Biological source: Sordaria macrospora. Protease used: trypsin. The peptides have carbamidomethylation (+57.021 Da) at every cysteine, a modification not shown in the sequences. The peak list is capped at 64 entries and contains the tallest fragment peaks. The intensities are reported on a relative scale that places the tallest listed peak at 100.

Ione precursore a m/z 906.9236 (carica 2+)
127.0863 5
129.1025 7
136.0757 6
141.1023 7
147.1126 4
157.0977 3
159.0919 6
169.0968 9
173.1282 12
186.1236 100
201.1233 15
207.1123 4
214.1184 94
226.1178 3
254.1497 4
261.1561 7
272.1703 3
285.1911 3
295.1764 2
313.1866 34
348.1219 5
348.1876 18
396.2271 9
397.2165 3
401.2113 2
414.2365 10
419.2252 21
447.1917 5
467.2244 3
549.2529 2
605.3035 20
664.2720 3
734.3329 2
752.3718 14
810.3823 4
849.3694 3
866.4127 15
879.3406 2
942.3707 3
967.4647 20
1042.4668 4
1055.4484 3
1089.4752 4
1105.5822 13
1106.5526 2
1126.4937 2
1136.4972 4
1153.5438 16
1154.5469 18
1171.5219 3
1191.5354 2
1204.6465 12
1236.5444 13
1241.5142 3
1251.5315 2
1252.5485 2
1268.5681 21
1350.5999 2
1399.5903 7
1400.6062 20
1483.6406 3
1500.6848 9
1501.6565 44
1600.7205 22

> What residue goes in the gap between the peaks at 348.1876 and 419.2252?
Spacing 71.0376 -> alanine (A), residue mass 71.0371.

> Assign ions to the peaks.
y(1) at 147.11 | y(2) at 261.16 | y(3) at 348.19 | y(4) at 419.23 | y(5) at 605.30 | y(6) at 752.37 | y(7) at 866.41 | y(8) at 967.46 | y(9) at 1153.54 | y(10) at 1268.57 | b(2) at 214.12 | b(3) at 313.19 | b(4) at 414.24 | y(1)-H2O at 129.10 | y(4)-H2O at 401.21 | y(10)-NH3 at 1251.53 | y(12)-NH3 at 1483.64 | b(3)-H2O at 295.18 | b(4)-H2O at 396.23 | a(2) at 186.12 | a(3) at 285.19 | internal-VT-CO at 173.13 | internal-VT at 201.12 | internal-TMD at 348.12 | internal-VTMD at 447.19 | immonium W at 159.09 | y(9) M+1 at 1154.55

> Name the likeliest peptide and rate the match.
NVVTMDWTNFWASNK [0.99]

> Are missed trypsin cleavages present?
No site was missed.